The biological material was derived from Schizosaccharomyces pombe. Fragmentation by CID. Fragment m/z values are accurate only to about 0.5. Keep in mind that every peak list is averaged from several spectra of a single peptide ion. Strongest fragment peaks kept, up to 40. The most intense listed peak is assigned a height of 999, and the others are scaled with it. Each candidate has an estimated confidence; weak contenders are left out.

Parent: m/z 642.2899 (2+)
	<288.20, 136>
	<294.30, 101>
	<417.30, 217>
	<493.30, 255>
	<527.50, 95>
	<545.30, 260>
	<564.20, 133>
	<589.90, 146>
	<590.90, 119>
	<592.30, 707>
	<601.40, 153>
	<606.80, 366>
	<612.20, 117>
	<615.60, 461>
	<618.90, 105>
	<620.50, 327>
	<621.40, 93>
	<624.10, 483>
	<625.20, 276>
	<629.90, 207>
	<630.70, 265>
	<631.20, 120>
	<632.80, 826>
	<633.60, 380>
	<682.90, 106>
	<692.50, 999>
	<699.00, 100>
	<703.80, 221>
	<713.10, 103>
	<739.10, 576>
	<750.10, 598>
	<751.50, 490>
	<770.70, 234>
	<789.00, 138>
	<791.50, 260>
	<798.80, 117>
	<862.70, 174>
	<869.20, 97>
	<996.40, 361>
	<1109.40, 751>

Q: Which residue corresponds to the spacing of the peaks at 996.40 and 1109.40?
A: The observed gap, 113.00, agrees with the residue mass of leucine or isoleucine (L/I), 113.08.

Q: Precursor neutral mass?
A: With 1.00728 as the proton mass, (m/z − 1.00728) × 2 = 1282.565 Da.

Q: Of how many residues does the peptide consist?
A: 10 amino acid residues.

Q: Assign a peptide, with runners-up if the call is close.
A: C[Pyro-carbamidomethyl]GYEVFQEIR
Posterior probability: 99%
Not ruled out: none in contention

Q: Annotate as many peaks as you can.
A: y2 at 288.20 | y3 at 417.30 | b4 at 493.30 | y4 at 545.30 | b5 at 592.30 | precursor-H2O^2 at 632.80 | y5 at 692.50 | b6 at 739.10 | y6 at 791.50 | b8 at 996.40 | b9 at 1109.40